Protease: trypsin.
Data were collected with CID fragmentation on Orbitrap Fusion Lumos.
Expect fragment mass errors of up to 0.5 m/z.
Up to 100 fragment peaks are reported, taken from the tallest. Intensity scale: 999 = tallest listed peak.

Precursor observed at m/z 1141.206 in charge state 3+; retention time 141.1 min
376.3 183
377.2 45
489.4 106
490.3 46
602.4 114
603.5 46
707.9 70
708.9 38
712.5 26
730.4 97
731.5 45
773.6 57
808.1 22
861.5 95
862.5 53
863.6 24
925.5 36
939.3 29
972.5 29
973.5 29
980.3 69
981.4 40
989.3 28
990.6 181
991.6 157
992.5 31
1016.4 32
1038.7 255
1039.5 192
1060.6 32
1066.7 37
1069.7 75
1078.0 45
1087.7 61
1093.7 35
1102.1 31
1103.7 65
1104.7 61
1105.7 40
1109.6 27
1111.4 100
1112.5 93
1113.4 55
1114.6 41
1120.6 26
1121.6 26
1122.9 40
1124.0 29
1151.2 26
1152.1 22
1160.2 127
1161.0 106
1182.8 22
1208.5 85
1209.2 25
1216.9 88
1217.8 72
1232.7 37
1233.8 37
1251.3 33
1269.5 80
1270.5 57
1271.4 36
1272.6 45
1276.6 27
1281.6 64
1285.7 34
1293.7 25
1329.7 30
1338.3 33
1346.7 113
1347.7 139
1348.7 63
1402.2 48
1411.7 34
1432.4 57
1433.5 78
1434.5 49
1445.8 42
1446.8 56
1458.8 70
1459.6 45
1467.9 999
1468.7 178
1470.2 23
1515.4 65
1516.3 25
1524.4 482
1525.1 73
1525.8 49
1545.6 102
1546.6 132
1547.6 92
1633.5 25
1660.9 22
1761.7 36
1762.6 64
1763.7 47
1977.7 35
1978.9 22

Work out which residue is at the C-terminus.
K, that is, lysine.

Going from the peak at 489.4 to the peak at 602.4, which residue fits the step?
The match is leucine or isoleucine (L/I): gap 113.0, residue mass 113.1.

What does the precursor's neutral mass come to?
3420.596 Da, from (m/z − 1.00728) × 3.

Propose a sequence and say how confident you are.
(tmt)-DGC(cam)EC(cam)EMGTYLSESQVNEIEMQLLK(tmt)
Assignment confidence: 0.99
Alternative assignments: n/a

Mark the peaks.
| m/z | ion |
|---|---|
| 376.3 | y1 |
| 377.2 | y1 13C |
| 489.4 | y2 |
| 490.3 | y2 13C |
| 602.4 | y3 |
| 603.5 | y3 13C |
| 712.5 | y4-H2O |
| 730.4 | y4 |
| 731.5 | y4 13C |
| 861.5 | y5 |
| 862.5 | y5 13C |
| 980.3 | b6 |
| 981.4 | b6 13C |
| 990.6 | y6 |
| 1038.7 | b16^2+ |
| 1103.7 | y7 |
| 1111.4 | b7 |
| 1160.2 | b18^2+ |
| 1216.9 | b19^2+ |
| 1232.7 | y8 |
| 1269.5 | b9 |
| 1270.5 | b9 13C |
| 1329.7 | y9-NH3 |
| 1346.7 | y9 |
| 1445.8 | y10 |
| 1545.6 | b11 |
| 1660.9 | y12 |
| 1761.7 | b13 |

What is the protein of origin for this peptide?
Uncharacterized protein CXorf38 (CXorf38, Q8TB03), residues 224 to 248.